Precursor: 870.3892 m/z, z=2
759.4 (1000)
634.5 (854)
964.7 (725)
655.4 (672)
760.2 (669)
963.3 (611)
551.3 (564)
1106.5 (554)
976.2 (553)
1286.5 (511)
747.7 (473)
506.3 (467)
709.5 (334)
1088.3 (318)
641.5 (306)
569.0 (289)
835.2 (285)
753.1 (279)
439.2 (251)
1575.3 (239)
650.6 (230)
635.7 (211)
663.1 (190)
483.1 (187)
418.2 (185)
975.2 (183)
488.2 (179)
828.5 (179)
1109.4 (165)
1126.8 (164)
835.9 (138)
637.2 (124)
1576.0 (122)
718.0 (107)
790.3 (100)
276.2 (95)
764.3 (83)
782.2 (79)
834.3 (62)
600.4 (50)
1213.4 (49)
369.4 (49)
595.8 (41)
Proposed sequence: (pyro)-QSVDGGSYSEIQNSSAK (99%)
Mods: cyclisation to pyroglutamate on the N-terminus
Elemental formula: C71H110N20O31
Monoisotopic mass: 1738.7646 Da
Share of listed intensity explained: 40%
Cleavages seen: 7 of 16
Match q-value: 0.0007
Protein's organism: Bacillus subtilis
Residues the ladder does not order: Q1-G6, N13-K17
Fragment matches: y8^2 = 439.2 | y5-18 = 488.2 | y5 = 506.3 | y6 = 634.5 | y6+i = 635.7 | y7 = 747.7 | b8-18 = 759.4 | y9 = 963.3 | b10-18 = 975.2 | b11 = 1106.5 | y10-17 = 1109.4 | y10 = 1126.8 | y11 = 1213.4

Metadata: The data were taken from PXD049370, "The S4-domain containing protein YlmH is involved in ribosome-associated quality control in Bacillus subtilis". Sampled organism(s): Bacillus subtilis subsp. subtilis str. 168. Recorded for this sample: strain: 168; material: cells; medium: LB; extract: anti-FLAG affinity pull-down, in-gel tryptic digest. Enzyme used for proteolysis: trypsin. Source instrument: Q Exactive Plus. Fragments were measured at unit resolution, so match them within 0.5 m/z.